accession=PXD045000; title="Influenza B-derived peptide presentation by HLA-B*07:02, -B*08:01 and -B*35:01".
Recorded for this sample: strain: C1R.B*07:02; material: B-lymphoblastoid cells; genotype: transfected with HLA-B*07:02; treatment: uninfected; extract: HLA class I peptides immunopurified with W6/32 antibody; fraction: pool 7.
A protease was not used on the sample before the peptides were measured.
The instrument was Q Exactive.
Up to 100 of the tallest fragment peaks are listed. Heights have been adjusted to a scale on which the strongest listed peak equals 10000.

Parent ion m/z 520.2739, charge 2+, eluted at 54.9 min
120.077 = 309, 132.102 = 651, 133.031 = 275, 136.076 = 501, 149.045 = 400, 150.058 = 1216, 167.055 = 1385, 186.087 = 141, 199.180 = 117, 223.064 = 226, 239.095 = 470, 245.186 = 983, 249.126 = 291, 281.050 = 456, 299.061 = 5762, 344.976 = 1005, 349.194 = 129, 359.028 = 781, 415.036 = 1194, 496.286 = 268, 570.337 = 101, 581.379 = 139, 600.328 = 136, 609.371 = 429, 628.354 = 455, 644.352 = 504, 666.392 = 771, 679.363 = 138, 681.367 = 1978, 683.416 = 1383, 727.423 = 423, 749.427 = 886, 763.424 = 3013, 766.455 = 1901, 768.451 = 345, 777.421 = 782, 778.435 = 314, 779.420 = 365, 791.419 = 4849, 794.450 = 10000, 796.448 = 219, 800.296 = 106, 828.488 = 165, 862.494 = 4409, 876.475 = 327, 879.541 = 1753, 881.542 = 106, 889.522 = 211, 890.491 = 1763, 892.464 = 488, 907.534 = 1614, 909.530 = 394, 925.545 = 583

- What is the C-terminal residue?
  M = methionine.

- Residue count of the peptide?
  9 residues.

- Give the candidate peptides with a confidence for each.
  YPRLGGFVM
ID confidence: 0.99

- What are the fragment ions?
    791.42 b7
  862.49 a8
  763.42 a7
  890.49 b8
  150.06 y1
  644.35 b6
  136.08 imm(Y)
  779.42 y7
  876.48 y8
  249.13 y2

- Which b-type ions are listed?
  b6, b7 and b8.

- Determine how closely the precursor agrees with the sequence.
  Using the theoretical m/z of 520.2733, one obtains an error of +1.1 ppm.